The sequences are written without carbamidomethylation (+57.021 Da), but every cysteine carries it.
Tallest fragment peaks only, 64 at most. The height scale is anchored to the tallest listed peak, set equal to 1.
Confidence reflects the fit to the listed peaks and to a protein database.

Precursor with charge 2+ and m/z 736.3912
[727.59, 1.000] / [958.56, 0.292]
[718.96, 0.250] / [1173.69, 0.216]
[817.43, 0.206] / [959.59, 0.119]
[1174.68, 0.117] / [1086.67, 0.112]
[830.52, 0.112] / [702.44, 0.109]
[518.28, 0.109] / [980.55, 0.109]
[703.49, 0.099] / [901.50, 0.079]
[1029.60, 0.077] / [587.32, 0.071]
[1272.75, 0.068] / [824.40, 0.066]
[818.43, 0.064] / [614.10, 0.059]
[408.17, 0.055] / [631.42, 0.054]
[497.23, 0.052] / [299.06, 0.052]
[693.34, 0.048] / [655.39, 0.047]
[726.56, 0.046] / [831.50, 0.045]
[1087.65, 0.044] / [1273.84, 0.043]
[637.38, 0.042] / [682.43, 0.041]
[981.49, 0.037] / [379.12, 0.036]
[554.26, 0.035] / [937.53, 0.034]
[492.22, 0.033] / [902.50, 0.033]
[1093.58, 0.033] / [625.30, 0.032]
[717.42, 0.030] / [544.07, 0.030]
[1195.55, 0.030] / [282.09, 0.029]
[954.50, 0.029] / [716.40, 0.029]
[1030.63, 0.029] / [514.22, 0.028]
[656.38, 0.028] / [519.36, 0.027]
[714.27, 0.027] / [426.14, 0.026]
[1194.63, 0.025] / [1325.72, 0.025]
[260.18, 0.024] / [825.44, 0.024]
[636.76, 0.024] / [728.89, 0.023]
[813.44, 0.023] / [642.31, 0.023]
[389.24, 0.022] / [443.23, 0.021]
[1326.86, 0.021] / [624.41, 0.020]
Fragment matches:
260.18 → y2
282.09 → b3-NH3
299.06 → b3
389.24 → y3
443.23 → b5
497.23 → b6-NH3
514.22 → b6
518.28 → y4
519.36 → y4 13C
554.26 → b7-NH3
587.32 → y12++
624.41 → b8-H2O
625.30 → b8-NH3
631.42 → y5
642.31 → b8
702.44 → y6
727.59 → precursor-H2O++
824.40 → b10-NH3
825.44 → b10-NH3 13C
830.52 → y7
831.50 → y7 13C
901.50 → y8
902.50 → y8 13C
937.53 → b11-NH3
954.50 → b11
958.56 → y9
959.59 → y9 13C
1029.60 → y10
1030.63 → y10 13C
1086.67 → y11
1087.65 → y11 13C
1173.69 → y12
1174.68 → y12 13C
1194.63 → b13-H2O
1195.55 → b13-NH3
1272.75 → y13
1273.84 → y13 13C
Proposed peptide: QAVSGAGAQAIEELK
ID confidence: almost certain
Mods: none; Chemical formula: C62H106N18O23; Calculated monoisotopic mass: 1470.7678 Da; Error: +0.0 ppm; Bond coverage: 12 of 14; Protein's organism: Thermaerobacillus caldiproteolyticus; Measured neutral mass: 1470.768 Da; Peptide ends: one end was not made by the enzyme

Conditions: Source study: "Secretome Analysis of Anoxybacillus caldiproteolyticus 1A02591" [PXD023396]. Organism: Thermaerobacillus caldiproteolyticus. Secreted proteases of a thermophilic deep-sea hydrothermal vent bacterium were surveyed to understand its role in organic nitrogen degradation. The strain was grown in casein medium and the culture supernatant proteome was analysed in a single run. Sample details: strain: 1A02591; material: culture supernatant (secretome); medium: casein medium (0.3% casein, 0.2% yeast extract, artificial seawater, pH 7.5); time: 12 h growth at 55°C; extract: TCA/acetone precipitated proteins, trypsin digest; genome: JAEILW000000000. The sample was digested using trypsin. Acquired on LTQ Orbitrap Elite with CID. Fragment tolerance: 0.5 m/z.